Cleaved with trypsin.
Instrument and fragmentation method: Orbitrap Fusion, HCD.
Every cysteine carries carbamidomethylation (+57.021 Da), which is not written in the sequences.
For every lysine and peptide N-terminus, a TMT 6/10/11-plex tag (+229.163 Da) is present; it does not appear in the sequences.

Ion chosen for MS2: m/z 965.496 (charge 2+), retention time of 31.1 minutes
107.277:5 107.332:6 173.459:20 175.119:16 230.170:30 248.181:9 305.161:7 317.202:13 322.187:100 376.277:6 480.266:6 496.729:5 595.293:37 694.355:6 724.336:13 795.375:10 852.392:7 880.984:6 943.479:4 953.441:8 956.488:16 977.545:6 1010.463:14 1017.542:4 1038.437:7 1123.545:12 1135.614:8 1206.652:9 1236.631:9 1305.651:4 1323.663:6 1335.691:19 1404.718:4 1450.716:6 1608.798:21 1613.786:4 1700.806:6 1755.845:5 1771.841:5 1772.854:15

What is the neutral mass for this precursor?
Result 1928.977 Da; calc: (m/z − 1.00728) × 2.

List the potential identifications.
SYDEAGTGLLSVADFR (0.99)

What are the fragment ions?
175.12 y1; 230.17 tag ion; 305.16 y2-17; 317.20 b1; 322.19 y2; 480.27 b2; 595.29 b3; 694.36 y6; 724.34 b4; 795.38 b5; 852.39 b6; 953.44 b7; 956.49 precursor-18^2+; 977.55 y9; 1010.46 b8; 1123.55 b9; 1135.61 y11; 1206.65 y12; 1236.63 b10; 1305.65 b11-18; 1323.66 b11; 1335.69 y13; 1404.72 b12-18; 1450.72 y14; 1608.80 b14; 1613.79 y15

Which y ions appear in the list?
y1, y2, y6, y9, y11, y12, y13, y14 and y15.

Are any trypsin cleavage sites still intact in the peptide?
No missed sites.